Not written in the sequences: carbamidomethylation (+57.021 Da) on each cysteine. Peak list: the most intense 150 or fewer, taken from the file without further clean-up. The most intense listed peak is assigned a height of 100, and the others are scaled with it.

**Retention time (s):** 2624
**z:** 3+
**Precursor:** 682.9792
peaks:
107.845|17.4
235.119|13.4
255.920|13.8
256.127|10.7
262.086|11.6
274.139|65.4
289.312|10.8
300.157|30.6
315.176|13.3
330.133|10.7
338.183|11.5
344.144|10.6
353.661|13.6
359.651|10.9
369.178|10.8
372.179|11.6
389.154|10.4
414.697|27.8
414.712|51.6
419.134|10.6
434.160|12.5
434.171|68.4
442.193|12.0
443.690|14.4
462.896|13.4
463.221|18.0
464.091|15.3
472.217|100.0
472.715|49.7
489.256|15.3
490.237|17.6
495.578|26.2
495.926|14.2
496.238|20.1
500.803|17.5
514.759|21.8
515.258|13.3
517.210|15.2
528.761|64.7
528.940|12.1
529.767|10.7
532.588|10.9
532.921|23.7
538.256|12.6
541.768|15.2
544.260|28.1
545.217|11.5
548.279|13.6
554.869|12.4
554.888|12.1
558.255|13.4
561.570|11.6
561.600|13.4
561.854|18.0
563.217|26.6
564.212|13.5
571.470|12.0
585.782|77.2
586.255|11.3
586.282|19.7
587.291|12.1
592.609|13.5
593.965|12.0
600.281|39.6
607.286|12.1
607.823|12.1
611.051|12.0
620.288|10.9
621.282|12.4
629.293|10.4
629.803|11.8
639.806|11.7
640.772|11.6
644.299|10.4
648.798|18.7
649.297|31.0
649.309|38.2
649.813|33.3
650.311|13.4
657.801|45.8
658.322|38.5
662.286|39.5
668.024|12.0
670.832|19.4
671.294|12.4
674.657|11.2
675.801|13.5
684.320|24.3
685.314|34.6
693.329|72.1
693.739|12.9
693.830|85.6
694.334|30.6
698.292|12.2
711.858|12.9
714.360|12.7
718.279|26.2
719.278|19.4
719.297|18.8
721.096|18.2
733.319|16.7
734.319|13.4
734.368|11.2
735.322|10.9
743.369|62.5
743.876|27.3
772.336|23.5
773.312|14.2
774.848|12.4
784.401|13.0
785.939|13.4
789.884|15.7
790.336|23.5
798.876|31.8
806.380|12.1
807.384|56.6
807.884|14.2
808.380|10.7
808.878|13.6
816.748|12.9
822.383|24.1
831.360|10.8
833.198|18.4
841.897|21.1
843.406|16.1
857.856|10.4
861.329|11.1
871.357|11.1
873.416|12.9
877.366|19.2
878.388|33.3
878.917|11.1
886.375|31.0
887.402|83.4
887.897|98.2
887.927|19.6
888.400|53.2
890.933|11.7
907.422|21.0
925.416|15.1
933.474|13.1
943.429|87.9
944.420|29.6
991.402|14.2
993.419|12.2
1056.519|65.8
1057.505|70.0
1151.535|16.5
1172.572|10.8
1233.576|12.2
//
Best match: HPHDIIDDINSGAVECPAS
Confidence: 99%
Backbone bonds with an ion: 13 of 18; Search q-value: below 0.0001; Source protein: Large ribosomal subunit protein uL11 (RPL12, P30050); Protein's organism: Homo sapiens; Measured neutral mass: 2045.916 Da
Assigned peaks: 274.14 is y3, 434.17 is y4, 563.22 is y5, 662.29 is y6, 733.32 is y7, 790.34 is y8, 877.37 is y9, 991.40 is y10, 235.12 is b2, 372.18 is b3, 600.28 is b5, 414.70 is b7^2+, 943.43 is b8, 472.22 is b8^2+, 1056.52 is b9, 528.76 is b9^2+, 585.78 is b10^2+, 629.29 is b11^2+, 657.80 is b12^2+, 693.33 is b13^2+, 807.38 is b15^2+, 887.40 is b16^2+, 256.13 is y3-18, 772.34 is y8-18, 925.42 is b8-18, 463.22 is b8-18^2+, 620.29 is b11-18^2+, 648.80 is b12-18^2+, 649.30 is b12-17^2+, 798.88 is b15-17^2+, 878.39 is b16-18^2+, 300.16 is int. AVE, 344.14 is int. IDD, 472.72 is b8^2+ M+1, 586.28 is b10^2+ M+1, 693.83 is b13^2+ M+1, 694.33 is b13^2+ M+2, 734.32 is y7 M+1, 735.32 is y7 M+2, 807.88 is b15^2+ M+1, 808.38 is b15^2+ M+2, 808.88 is b15^2+ M+3, 887.90 is b16^2+ M+1, 888.40 is b16^2+ M+2

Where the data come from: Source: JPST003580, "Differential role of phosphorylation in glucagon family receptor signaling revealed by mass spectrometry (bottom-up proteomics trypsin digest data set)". Taxon: Homo sapiens. Sample conditions: strain: FreeStyle 293-F; material: cells; treatment: vehicle (DMSO); time: 10 min. Proteolysis: trypsin.